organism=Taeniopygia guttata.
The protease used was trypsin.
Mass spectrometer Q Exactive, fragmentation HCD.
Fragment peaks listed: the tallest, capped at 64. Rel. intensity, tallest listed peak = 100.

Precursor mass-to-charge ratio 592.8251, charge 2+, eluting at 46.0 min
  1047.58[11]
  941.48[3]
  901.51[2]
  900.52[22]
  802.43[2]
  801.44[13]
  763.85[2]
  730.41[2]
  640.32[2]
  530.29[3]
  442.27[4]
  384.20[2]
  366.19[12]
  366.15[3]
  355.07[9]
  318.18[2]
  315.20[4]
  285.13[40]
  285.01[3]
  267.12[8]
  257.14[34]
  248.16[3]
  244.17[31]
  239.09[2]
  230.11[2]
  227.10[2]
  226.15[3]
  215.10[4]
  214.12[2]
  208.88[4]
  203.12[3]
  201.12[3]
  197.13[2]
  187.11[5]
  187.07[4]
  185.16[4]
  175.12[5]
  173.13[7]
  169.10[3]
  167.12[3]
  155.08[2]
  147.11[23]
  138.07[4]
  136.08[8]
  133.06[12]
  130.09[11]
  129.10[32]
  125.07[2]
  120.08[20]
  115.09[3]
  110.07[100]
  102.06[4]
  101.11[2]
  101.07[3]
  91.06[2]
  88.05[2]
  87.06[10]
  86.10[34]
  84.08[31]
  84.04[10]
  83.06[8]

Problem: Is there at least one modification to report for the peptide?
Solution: None to report.

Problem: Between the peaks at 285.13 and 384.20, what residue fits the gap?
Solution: Subtraction gives 99.07, which matches the residue mass of valine (V) (99.07).

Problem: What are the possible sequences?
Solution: HFVALSTNAPK
Match confidence: very high

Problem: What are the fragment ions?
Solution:
84.08 → K-17 immonium
86.10 → L/I immonium
87.06 → N immonium
101.11 → K immonium
110.07 → H immonium
120.08 → F immonium
129.10 → y1-18
130.09 → y1-17
147.11 → y1
169.10 → int AP
173.13 → int LS-28
201.12 → int LS
226.15 → y2-18
244.17 → y2
257.14 → a2
285.13 → b2
315.20 → y3
318.18 → int FVA
366.19 → b3-18
384.20 → b3
530.29 → y5
730.41 → y7
801.44 → y8
900.52 → y9
941.48 → b9
1047.58 → y10

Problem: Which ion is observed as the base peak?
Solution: The peak at m/z 110.07 comes from H immonium, that is, the immonium ion of histidine.

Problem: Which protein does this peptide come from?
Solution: Glucose-6-phosphate isomerase (GPI, H0ZH17), residues 482 to 492.

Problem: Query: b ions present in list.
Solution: b2, b3 and b9.